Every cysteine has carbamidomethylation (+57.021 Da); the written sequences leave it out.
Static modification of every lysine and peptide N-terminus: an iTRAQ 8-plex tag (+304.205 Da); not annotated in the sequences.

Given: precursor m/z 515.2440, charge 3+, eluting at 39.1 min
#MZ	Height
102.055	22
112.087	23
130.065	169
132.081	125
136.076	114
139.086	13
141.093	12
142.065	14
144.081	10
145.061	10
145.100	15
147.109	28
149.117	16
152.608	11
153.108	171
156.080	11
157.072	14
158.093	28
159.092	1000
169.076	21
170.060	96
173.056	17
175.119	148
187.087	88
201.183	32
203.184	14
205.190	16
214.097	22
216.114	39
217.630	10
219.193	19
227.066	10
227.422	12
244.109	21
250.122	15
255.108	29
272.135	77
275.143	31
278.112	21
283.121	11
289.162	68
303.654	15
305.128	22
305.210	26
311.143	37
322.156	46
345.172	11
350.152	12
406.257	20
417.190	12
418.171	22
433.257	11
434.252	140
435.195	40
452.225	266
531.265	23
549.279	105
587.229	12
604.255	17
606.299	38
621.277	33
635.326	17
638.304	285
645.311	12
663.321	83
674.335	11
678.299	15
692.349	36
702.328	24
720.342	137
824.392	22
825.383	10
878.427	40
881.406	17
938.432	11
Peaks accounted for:
- y1, 175.12
- y2, 289.16
- y3, 452.23
- y4, 638.30
- y5, 824.39
- y6, 881.41
- y7, 938.43
- b1, 434.25
- b2, 549.28
- b3, 606.30
- b4, 663.32
- b5, 720.34
- y1-NH3, 158.09
- y2-NH3, 272.14
- y3-NH3, 435.20
- y4-NH3, 621.28
- y4-NH3 2+, 311.14
- b2-H2O, 531.27
- b4-H2O, 645.31
- b5-H2O, 702.33
- a1, 406.26
- a4, 635.33
- a5, 692.35
- internal DG-CO, 145.06
- internal DG, 173.06
- internal GW-CO, 216.11
- internal GW, 244.11
- internal YN, 278.11
- internal WY-CO, 322.16
- internal WY, 350.15
- immonium E, 102.06
- immonium R-NH3, 112.09
- immonium Y, 136.08
- immonium W, 159.09
Best candidate: EDGGGWWYNR
Certainty: 99%
PTMs: only the fixed ones
Calculated mass: 1542.7158 Da
Precursor mass error: -3.7 ppm
Cleavages seen: 9 of 9
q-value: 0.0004
Protein match: Fibrinogen beta chain (FGB, A0A452ENA3)
Protein's organism: Capra hircus
Precursor neutral mass: 1542.710 Da

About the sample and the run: Organism of origin: Capra hircus. Peptides were produced with trypsin as the protease. Measurements were performed with Q Exactive HF as the instrument.